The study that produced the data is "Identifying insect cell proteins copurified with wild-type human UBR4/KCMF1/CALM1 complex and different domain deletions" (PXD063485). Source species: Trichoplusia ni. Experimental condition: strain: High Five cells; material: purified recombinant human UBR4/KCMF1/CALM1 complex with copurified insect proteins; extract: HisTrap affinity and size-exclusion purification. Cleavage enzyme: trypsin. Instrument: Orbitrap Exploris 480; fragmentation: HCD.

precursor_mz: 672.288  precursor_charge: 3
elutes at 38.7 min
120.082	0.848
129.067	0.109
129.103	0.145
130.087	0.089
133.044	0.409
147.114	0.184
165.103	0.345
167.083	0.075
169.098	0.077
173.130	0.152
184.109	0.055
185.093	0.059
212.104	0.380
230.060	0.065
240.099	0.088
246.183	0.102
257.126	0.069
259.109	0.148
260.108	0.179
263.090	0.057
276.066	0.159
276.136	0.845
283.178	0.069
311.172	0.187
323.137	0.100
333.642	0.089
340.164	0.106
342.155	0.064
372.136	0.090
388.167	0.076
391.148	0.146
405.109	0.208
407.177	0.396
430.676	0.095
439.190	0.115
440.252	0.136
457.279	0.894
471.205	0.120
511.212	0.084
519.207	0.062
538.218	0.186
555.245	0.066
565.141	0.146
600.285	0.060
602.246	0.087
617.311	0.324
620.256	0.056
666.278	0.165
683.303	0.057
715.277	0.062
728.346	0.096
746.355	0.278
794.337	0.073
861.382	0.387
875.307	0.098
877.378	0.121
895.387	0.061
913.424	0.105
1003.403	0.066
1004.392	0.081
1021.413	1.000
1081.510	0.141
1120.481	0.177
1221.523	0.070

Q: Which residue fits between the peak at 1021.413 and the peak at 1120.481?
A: The separation is 99.068, consistent with valine (V) at residue mass 99.068.

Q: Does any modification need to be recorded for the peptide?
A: Yes - carbamidomethylation on C9 and carbamidomethylation on C12.

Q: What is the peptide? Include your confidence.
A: {"FQMMQQTVC[Carbamidomethyl]DEC[Carbamidomethyl]PNVK": 0.99}

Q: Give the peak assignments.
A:
120.082  immonium F
129.103  y1-H2O
130.087  y1-NH3
133.044  immonium C(cam)
147.114  y1
184.109  PN-CO internal
212.104  PN internal
246.183  y2
257.126  QQ internal
259.109  b2-NH3
260.108  QM internal
263.090  MM internal
276.066  C[Carbamidomethyl]D internal
276.136  b2
311.172  PNV internal
372.136  C[Carbamidomethyl]PN internal
388.167  MQQ internal
391.148  QMM internal
405.109  C[Carbamidomethyl]DE internal
407.177  b3
440.252  y4-NH3
457.279  y4
471.205  C[Carbamidomethyl]PNV internal
511.212  y8 2+
519.207  QMMQ internal
538.218  b4
565.141  C[Carbamidomethyl]DEC[Carbamidomethyl] internal
600.285  y5-NH3
617.311  y5
666.278  b5
728.346  y6-H2O
746.355  y6
794.337  b6
861.382  y7
877.378  b7-H2O
895.387  b7
1003.403  y8-H2O
1004.392  y8-NH3
1021.413  y8
1120.481  y9
1221.523  y10